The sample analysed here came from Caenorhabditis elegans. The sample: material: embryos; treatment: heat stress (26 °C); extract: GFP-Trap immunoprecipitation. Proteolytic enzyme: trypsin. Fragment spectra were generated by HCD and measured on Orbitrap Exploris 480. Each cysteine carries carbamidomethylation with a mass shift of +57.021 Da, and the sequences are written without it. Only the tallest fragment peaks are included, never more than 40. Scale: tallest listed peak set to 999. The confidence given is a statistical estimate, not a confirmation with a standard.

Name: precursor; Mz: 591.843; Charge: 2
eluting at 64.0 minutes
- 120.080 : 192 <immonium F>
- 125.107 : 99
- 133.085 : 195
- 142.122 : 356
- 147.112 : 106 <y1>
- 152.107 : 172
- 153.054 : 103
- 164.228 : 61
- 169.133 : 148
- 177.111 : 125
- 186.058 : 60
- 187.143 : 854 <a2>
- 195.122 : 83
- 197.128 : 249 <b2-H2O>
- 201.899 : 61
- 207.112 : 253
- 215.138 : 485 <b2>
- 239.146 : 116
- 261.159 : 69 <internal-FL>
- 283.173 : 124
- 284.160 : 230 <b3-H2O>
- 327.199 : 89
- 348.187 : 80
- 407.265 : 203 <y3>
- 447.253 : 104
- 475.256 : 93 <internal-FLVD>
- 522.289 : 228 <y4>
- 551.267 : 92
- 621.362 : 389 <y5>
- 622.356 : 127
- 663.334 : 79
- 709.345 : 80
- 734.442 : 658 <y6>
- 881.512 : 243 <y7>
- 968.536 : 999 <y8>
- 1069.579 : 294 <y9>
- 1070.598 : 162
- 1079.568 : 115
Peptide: LTSFLVDFLK, probability 99%
Mods: none
Elemental formula: C58H91N11O15
Backbone bonds with an ion: 8 of 9
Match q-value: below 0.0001
Protein match: Kinetochore protein Nuf2 homolog (him-10, Q21952)
Precursor neutral mass: 1181.671 Da
Order not shown by the fragments: F8-L9